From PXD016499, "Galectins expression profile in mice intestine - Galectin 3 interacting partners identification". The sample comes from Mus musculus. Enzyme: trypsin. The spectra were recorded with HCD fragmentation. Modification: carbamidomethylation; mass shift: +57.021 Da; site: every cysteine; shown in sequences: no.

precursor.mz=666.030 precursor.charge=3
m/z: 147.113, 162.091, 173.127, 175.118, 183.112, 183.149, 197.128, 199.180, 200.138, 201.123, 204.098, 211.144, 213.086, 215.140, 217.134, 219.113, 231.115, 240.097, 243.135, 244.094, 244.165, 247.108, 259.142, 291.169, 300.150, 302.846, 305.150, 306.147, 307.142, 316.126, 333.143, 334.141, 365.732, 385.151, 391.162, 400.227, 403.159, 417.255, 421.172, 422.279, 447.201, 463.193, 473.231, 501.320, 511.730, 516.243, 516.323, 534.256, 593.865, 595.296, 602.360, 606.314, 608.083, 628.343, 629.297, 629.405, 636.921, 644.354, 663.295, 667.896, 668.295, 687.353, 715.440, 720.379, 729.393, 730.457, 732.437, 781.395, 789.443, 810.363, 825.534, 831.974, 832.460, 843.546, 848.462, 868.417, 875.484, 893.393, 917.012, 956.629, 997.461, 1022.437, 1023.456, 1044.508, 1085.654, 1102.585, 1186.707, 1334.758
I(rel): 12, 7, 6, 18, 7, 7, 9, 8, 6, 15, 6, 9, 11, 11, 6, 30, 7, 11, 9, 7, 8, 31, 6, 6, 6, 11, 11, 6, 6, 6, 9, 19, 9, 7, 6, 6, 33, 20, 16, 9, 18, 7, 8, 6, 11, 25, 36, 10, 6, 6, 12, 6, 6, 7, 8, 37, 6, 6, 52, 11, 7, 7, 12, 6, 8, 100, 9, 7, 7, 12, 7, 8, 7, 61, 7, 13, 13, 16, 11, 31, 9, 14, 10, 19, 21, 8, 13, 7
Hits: {"[+26.0157]-YGSSLEFTELLTLVNRK": "highly likely"}
Theoretical neutral mass: 1995.0677 Da | Backbone bonds with an ion: 14 of 16 | Protein's organism: Mus musculus | Precursor neutral mass: 1995.068 Da
Matched peaks:
- 147.11: y1
- 162.09: a1
- 173.13: internal SL-28
- 183.11: internal SL-18
- 197.13: internal LT-18
- 201.12: internal SL
- 215.14: internal LT
- 219.11: a2
- 243.14: internal LE
- 247.11: b2
- 306.15: a3
- 316.13: b3-18
- 334.14: b3
- 365.73: y6^2+
- 400.23: y3-17
- 403.16: b4-18
- 417.26: y3
- 421.17: b4
- 422.28: y7^2+
- 516.24: b5-18
- 516.32: y4
- 534.26: b5
- 593.87: y10^2+
- 629.41: y5
- 663.30: b6
- 730.46: y6
- 810.36: b7
- 825.53: y7-18
- 831.97: y14^2+
- 843.55: y7
- 875.48: y15^2+
- 893.39: b8-18
- 956.63: y8
- 1022.44: b9-18
- 1085.65: y9
- 1186.71: y10